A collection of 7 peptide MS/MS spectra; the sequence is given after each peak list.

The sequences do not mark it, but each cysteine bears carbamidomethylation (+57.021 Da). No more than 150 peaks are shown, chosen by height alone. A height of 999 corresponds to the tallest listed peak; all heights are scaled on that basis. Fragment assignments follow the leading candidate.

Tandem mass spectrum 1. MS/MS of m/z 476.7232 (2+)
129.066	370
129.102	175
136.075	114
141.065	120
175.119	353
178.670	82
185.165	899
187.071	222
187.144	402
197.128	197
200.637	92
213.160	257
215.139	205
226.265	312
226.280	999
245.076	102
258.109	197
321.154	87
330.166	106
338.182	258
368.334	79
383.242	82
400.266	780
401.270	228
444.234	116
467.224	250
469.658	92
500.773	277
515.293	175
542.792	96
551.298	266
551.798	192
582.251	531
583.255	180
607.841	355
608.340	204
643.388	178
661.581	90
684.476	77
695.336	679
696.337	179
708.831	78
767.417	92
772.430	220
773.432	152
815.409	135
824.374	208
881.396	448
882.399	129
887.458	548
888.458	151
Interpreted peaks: [(129.066, "b2"), (136.075, "imm(Y)"), (175.119, "y1"), (258.109, "b3"), (321.154, "y2-NH3"), (338.182, "y2"), (467.224, "y3"), (582.251, "y4"), (583.255, "y4 iso1"), (695.336, "y5"), (696.337, "y5 iso1"), (824.374, "y6"), (881.396, "y7"), (882.399, "y7 iso1")]
Assignment: AGELDEYR
Conf.: very strong
Elemental formula: C40H61N11O16
Monoisotopic mass: 951.4298 Da
Source protein: CR027 protein (CHLRE_03g170800v5, Q84X77)

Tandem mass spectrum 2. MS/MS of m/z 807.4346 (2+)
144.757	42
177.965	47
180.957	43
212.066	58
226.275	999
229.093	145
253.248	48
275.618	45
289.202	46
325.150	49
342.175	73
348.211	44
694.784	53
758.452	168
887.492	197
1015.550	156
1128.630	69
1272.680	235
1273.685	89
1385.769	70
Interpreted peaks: [(212.066, "b2-NH3"), (229.093, "b2"), (325.150, "b3-NH3"), (342.175, "b3"), (758.452, "y8"), (887.492, "y9"), (1015.550, "y10"), (1128.630, "y11"), (1272.680, "y13"), (1273.685, "y13 iso1"), (1385.769, "y14")]
Assignment: NNLGSLQEGGTAALLR
Conf.: strong
Elemental formula: C67H116N22O24
Monoisotopic mass: 1612.8533 Da

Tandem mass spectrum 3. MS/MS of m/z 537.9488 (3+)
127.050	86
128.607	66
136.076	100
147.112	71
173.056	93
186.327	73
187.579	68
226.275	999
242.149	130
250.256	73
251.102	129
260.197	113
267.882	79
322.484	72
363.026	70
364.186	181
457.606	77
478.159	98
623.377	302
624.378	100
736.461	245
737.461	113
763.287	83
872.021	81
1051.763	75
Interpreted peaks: [(136.076, "imm(Y)"), (147.112, "y1"), (173.056, "b2"), (260.197, "y2"), (364.186, "int(ISY)"), (478.159, "int(QSM[Oxidation]D)"), (623.377, "y5"), (624.378, "y5 iso1"), (736.461, "y6"), (737.461, "y6 iso1"), (763.287, "b7")]
Assignment: GDIQSM[Oxidation]DLISYILK
Conf.: strong
Elemental formula: C71H118N16O24S
Monoisotopic mass: 1610.8226 Da
Source protein: NAD(P)-binding domain-containing protein (CHLRE_02g083800v5, A0A2K3E0N9)

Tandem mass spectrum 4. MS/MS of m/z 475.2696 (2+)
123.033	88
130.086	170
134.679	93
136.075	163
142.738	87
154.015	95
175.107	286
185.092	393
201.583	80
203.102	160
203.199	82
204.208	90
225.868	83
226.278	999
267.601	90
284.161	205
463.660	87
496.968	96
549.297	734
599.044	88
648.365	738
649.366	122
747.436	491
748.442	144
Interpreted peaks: [(175.107, "a2"), (185.092, "b2-H2O"), (203.102, "b2"), (284.161, "b3-H2O"), (549.297, "y5"), (648.365, "y6"), (649.366, "y6 iso1"), (747.436, "y7"), (748.442, "y7 iso1")]
Assignment: TTVVSSLSR
Conf.: strong
Elemental formula: C39H72N12O15
Monoisotopic mass: 948.5240 Da
Source protein: Uncharacterized protein (CHLRE_01g027150v5, A0A2K3E6J0)

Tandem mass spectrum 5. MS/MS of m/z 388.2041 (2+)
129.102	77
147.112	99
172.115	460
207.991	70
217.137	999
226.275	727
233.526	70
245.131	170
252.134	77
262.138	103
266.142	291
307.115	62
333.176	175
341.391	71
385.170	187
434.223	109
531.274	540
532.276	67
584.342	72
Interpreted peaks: [(129.102, "y1-H2O"), (147.112, "y1"), (217.137, "a2"), (245.131, "b2"), (262.138, "y2"), (266.142, "y5^2"), (333.176, "y3"), (385.170, "int(PTAD)"), (434.223, "y4"), (531.274, "y5"), (532.276, "y5 iso1")]
Assignment: MIPTADK
Conf.: very strong
Elemental formula: C33H58N8O11S
Monoisotopic mass: 774.3946 Da
Source protein: Elongation factor Tu, chloroplastic (CHLRE_12g516200v5, A8JHX9)

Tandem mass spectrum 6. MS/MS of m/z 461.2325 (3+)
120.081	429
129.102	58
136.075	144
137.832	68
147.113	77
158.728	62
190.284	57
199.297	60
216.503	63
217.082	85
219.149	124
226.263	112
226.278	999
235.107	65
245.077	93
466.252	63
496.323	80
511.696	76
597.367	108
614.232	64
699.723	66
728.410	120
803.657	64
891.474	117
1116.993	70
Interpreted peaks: [(120.081, "imm(F)"), (129.102, "y1-H2O"), (136.075, "imm(Y)"), (147.113, "y1"), (219.149, "a2"), (496.323, "y4"), (597.367, "y5"), (728.410, "y6"), (891.474, "y7")]
Assignment: VFDEYMTHVLK
Conf.: very strong
Elemental formula: C64H96N14O18S
Monoisotopic mass: 1380.6748 Da
Source protein: Uncharacterized protein (CHLRE_06g258700v5, A0A2K3DMK8)

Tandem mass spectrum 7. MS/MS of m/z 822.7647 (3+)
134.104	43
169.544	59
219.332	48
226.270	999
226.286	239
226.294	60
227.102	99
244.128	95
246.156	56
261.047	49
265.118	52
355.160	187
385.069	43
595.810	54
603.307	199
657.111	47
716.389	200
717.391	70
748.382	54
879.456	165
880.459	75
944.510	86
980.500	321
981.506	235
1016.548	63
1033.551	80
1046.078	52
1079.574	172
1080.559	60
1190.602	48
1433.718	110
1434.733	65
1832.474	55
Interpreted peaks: [(227.102, "int(PE)"), (244.128, "int(KD)"), (246.156, "y2"), (265.118, "a2"), (355.160, "int(PEQ)"), (595.810, "y10-NH3^2"), (603.307, "y5"), (716.389, "y6"), (717.391, "y6 iso1"), (748.382, "b6"), (879.456, "y7"), (880.459, "y7 iso1"), (944.510, "b8-H2O"), (980.500, "y8"), (981.506, "y8 iso1"), (1033.551, "b9"), (1079.574, "y9"), (1190.602, "y10-NH3"), (1433.718, "y12"), (1434.733, "y12 iso1")]
Assignment: EYLKDVTIAPEQVTYIVEEAR
Conf.: strong
Elemental formula: C111H176N26O37
Monoisotopic mass: 2465.2690 Da
Source protein: Mg-protoporphyrin IX chelatase (CHLRE_05g242000v5, A8I531)

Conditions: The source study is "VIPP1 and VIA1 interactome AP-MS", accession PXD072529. Species in the dataset: Synechocystis sp. PCC 6803 and Chlamydomonas reinhardtii. Recorded for this sample: extract: co-immunoprecipitation eluate, in-gel trypsin digest. Protease for the digest: trypsin. Precursor fragmentation: HCD.